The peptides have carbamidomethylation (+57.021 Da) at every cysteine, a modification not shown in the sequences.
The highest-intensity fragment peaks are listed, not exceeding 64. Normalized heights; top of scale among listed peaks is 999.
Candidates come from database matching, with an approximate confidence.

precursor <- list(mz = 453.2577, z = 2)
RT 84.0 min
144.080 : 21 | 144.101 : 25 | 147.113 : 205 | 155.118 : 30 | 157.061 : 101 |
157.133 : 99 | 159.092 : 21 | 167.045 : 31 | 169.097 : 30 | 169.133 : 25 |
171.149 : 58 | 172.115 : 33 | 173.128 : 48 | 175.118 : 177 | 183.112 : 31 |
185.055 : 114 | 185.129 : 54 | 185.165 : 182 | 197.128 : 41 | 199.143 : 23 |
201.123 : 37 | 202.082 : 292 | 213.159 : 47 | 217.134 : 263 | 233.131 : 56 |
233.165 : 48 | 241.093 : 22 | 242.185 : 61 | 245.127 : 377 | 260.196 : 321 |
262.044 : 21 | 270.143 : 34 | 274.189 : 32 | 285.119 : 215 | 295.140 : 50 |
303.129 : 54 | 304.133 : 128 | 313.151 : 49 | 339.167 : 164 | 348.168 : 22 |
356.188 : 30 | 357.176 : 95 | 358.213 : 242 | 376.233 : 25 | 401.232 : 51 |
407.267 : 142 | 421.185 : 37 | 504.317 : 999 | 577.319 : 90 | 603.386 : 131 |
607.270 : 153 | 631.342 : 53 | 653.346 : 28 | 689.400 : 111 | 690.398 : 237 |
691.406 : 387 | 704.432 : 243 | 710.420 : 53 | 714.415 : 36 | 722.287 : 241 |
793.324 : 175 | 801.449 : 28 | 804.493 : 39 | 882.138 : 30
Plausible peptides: {"SNTVPFLK": "99%"}
Mods: none; Monoisotopic mass: 904.5018 Da; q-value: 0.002; Protein's organism: Bdellovibrio bacteriovorus
Identified fragments: y(1) at 147.113; y(2) at 260.196; y(3) at 407.267; y(4) at 504.317; y(5) at 603.386; y(6) at 704.432; b(2) at 202.082; b(3) at 303.129; y(2)-18 at 242.185; y(7)-17 at 801.449; y(7)-17^2 at 401.232; b(2)-17 at 185.055; b(3)-18 at 285.119; internal PFL at 358.213

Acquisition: Conditions of this sample: organism: Bdellovibrio bacteriovorus; material: cells; extract: whole cell extract; method: Q Exactive, HCD, 120 min gradient. Proteins were subjected to digestion with trypsin. Peptide fragmentation: HCD.